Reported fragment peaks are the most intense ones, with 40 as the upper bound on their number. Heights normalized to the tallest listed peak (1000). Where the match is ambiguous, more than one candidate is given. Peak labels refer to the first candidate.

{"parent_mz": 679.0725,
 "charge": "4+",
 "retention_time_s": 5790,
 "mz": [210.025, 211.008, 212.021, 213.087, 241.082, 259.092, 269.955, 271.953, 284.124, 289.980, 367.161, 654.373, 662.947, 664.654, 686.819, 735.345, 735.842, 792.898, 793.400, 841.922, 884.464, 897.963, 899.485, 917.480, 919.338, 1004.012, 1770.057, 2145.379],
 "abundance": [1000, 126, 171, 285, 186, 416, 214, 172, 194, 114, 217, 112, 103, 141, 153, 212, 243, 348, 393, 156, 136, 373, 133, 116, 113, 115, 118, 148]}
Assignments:
- y8, 919.338
- b15 2+, 792.898
- b17 2+ +PI, 897.963
- b19 2+ +PD, 1004.012
- y2-H2O, 259.092
- PDA internal, 284.124
- b15 2+ iso1, 793.400
Match: VLC(cam)SSGAKKPPSGWEPIPDATEEEE
Conf.: low
Other contenders: -
Precursor neutral mass: 2712.261 Da

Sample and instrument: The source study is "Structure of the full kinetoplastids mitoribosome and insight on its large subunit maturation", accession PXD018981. Species listed for the study: Leishmania tarentolae and Trypanosoma cruzi cruzi. Protein digestion was performed with trypsin. Run on Q Exactive.